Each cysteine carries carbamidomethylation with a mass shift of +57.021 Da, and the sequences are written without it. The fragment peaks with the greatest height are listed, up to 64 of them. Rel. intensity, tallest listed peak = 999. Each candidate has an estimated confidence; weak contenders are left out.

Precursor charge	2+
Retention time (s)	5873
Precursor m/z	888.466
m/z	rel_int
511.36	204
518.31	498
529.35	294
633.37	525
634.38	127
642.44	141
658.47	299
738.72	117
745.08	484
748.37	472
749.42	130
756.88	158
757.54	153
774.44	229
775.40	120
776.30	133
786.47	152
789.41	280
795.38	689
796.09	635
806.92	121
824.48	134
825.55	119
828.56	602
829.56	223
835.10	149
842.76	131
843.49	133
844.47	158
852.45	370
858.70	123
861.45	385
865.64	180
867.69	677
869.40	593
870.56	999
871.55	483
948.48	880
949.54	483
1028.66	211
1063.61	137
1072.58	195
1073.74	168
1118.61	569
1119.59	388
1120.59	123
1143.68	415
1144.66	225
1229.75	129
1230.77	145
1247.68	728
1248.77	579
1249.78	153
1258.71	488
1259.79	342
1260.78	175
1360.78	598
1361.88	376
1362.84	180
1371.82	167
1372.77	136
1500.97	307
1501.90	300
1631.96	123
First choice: SVTKLEK[Acetyl]SIDDLEEK - strong
Chemical formula: C76H130N18O30 | Matched intensity: 62% | Bonds covered: 12 of 14 | Stretches of unproven order: S1-V2, E14-K15
Peak assignments: b5-H2O 511.36, y4 518.31, b5 529.35, y5 633.37, y5 iso1 634.38, b6 658.47, y12++ 745.08, y6 748.37, y6 iso1 749.42, y13-H2O++ 786.47, y13++ 795.38, b7 828.56, b7 iso1 829.56, y7-H2O 843.49, y7-NH3 844.47, y7 861.45, y8 948.48, y8 iso1 949.54, b9 1028.66, y9 1118.61, y9 iso1 1119.59, b10 1143.68, b10 iso1 1144.66, y10 1247.68, y10 iso1 1248.77, b11 1258.71, b11 iso1 1259.79, y11 1360.78, y11 iso1 1361.88, b12 1371.82, b12 iso1 1372.77, b13 1500.97, b13 iso1 1501.90

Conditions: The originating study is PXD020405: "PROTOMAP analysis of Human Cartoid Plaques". The material is from Homo sapiens. The study compares the proteome of ruptured (ulcerated) regions of human carotid atherosclerotic plaques with stable plaque tissue from the same specimens, using the PROTOMAP approach. The sample: material: carotid atherosclerotic plaque tissue; clinical group: carotid atherosclerosis; method: SDS-PAGE in-gel tryptic digest, label-free LC-MS/MS; fraction: gel band 14. Proteins were digested with trypsin. Fragmentation = CID. Fragment masses are of low resolution, good to about 0.5 m/z.